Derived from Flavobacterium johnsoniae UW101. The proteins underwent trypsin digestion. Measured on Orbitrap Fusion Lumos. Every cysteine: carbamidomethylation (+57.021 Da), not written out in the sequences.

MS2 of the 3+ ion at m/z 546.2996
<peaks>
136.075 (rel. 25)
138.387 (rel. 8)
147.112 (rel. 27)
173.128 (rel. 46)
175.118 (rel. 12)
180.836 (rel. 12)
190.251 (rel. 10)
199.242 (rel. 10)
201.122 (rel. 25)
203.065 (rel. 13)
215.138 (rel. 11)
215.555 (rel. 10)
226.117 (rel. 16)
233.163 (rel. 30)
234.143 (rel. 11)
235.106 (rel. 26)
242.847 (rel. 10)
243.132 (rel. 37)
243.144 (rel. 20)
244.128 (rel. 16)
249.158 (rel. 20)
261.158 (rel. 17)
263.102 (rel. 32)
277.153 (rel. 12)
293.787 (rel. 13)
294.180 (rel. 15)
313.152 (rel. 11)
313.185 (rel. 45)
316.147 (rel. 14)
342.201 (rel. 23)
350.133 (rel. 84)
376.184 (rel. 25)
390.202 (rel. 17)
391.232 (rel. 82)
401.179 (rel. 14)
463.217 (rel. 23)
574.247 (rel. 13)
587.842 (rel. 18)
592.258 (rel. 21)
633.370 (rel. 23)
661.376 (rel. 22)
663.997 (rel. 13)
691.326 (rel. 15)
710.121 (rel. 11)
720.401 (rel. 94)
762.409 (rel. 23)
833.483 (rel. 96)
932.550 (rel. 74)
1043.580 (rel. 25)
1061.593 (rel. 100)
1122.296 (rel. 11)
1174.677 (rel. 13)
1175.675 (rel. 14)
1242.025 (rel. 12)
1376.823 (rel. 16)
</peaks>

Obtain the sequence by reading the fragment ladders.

The precursor sits at m/z 546.2996 with charge 3+, so the neutral mass is 1635.877 Da.

y series, reading in from the C-terminus, initial value water plus a proton (19.018):
y1 147.112: +128.094 = K
y2 294.180: +147.068 = F
y3 391.232: +97.052 = P
y5 633.370: +242.138 = maybe E + L/I, or K + N; order not shown
y6 720.401: +87.031 = S
y7 833.483: +113.082 = L/I
y8 932.550: +99.067 = V
y9 1061.593: +129.043 = E
y10 1174.677: +113.084 = L/I
How far from the last y ion to MH+? 462.21 = a gap (residues unknown)

Reading the b ions from the N-terminus, with a proton (1.007) as the start:
b2 201.122: +200.115 = maybe L/I + S, or T + V; order not shown
b3 316.147: +115.025 = D
b4 463.217: +147.070 = F

Combined: [gap 200.115]DFLEVLS[gap 242.138]PFK. These steps give only the mass of each gap. Any L could be I.

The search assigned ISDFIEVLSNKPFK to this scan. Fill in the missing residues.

IS weighs 200.116, for the gap of 200.115.
NK weighs 242.138, for the gap of 242.138.
Its calculated mass is 1635.887 Da, and the precursor gives 1635.877.

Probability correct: 0.99
Assignments:
ion	m/z
y1	147.112
a2	173.128
b2	201.122
internal-SD	203.065
internal-IE-CO	215.138
internal-FI-CO	233.163
internal-DF-CO	235.106
internal-IE	243.132
internal-NK	243.144
internal-FI	261.158
internal-DF	263.102
y2-NH3	277.153
y2	294.180
b3	316.147
internal-IEV	342.201
internal-SDF	350.133
internal-DFI	376.184
internal-FIE	390.202
y3	391.232
b4	463.217
y10 2+	587.842
y5	633.370
y11 2+	661.376
y6	720.401
y13 2+	762.409
y7	833.483
y8	932.550
y9-H2O	1043.580
y9	1061.593
y10	1174.677
y10 13C	1175.675